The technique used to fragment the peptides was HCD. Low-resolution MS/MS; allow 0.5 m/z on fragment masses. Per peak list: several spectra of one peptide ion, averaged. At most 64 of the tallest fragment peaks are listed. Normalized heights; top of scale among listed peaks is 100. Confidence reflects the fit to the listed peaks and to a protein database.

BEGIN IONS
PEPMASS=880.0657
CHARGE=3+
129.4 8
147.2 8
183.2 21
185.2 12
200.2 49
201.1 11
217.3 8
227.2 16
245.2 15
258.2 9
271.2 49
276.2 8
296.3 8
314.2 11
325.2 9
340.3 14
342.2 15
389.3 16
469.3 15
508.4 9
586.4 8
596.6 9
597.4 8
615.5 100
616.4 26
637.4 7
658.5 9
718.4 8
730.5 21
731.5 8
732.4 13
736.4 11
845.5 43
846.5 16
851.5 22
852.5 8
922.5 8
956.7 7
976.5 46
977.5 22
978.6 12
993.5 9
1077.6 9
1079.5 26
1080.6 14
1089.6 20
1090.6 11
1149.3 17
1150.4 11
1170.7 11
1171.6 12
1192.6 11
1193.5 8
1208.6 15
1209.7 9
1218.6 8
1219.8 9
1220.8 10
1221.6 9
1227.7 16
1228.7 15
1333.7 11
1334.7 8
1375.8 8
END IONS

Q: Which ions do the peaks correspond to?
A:
147.2 y1
183.2 b2-17
200.2 b2
258.2 y2-18
271.2 b3
276.2 y2
314.2 a4
325.2 b4-17
342.2 b4
389.3 y3
615.5 y5
616.4 y5 13C
730.5 y6
731.5 y6 13C
845.5 y7
846.5 y7 13C
976.5 y8
977.5 y8 13C
1077.6 b11
1089.6 y9
1090.6 y9 13C
1149.3 y20(2+)
1192.6 b12
1193.5 b12 13C
1218.6 y10
1333.7 y11
1334.7 y11 13C

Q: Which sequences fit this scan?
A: AQAAPASHDEVDLDELMDDPELEK
How sure: 99%